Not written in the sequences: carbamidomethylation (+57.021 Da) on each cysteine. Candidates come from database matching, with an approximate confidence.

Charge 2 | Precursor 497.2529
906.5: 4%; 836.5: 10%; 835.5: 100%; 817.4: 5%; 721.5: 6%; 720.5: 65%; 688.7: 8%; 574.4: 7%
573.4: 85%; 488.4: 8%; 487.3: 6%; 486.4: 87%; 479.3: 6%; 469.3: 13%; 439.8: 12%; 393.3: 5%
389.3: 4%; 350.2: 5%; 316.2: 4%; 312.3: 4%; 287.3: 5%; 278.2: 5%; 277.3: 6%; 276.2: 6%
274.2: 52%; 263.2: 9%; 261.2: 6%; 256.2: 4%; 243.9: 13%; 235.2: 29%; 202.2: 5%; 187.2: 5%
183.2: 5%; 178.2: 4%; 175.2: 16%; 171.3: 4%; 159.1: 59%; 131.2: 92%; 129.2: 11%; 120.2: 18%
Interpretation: SADFSPLTR
Reliability: almost certain, 99%
Elemental formula: C43H68N12O15 | Theoretical neutral mass: 992.4927 Da | Mass error: -1.5 ppm | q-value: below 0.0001 | Residues whose order the peaks leave open: none
Marked peaks:
y1+	175.2
y2+	276.2
y3+	389.3
y4+	486.4
y4++	243.9
y5+	573.4
y5++	287.3
y6+	720.5
y7+	835.5
y8+	906.5
b2+	159.1
b3+	274.2
y4-NH3+	469.3
y7-H2O+	817.4
b3-H2O+	256.2
a2+	131.2
a4+	393.3
prec-H2O++	488.4
immonium F	120.2
y4+ 13C	487.3
y5+ 13C	574.4
y6+ 13C	721.5
y7+ 13C	836.5

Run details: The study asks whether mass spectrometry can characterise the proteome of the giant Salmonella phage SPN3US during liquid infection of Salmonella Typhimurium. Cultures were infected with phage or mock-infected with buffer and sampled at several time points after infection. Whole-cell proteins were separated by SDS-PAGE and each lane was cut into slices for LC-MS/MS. The sample: organism: Salmonella enterica serovar Typhimurium; material: cells; medium: M9CA medium with glucose. Digestion enzyme: trypsin. The measurements were made on Orbitrap Fusion Lumos. Low-resolution MS/MS; allow 0.5 m/z on fragment masses.